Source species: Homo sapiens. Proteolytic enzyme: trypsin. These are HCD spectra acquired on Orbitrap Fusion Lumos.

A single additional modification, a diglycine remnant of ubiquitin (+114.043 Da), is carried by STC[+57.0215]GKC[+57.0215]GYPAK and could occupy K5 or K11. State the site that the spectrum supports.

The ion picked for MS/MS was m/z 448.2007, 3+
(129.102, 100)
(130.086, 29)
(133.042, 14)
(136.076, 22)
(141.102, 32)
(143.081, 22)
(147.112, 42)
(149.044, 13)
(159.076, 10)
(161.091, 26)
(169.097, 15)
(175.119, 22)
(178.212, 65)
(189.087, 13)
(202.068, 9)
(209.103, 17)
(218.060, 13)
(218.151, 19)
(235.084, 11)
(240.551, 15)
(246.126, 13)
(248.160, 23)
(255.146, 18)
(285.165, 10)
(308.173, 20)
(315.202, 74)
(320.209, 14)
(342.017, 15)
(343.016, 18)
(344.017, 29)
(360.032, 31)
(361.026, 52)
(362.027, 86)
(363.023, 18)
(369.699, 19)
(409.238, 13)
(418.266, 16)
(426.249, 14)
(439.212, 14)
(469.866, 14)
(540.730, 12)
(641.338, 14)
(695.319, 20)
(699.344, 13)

The modification must be on K5, not on K11, to fit y1 at 147.112, y3 at 315.202 and y6 at 695.319. The answer is K5, corresponding to STC[+57.0215]GK[+114.0429]C[+57.0215]GYPAK.

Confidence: 98%
Assigned peaks: 129.102 = y1-H2O, 130.086 = y1-NH3, 133.042 = imm C(cam), 136.076 = imm Y, 147.112 = y1, 161.091 = a2, 189.087 = b2, 218.151 = y2, 315.202 = y3, 695.319 = y6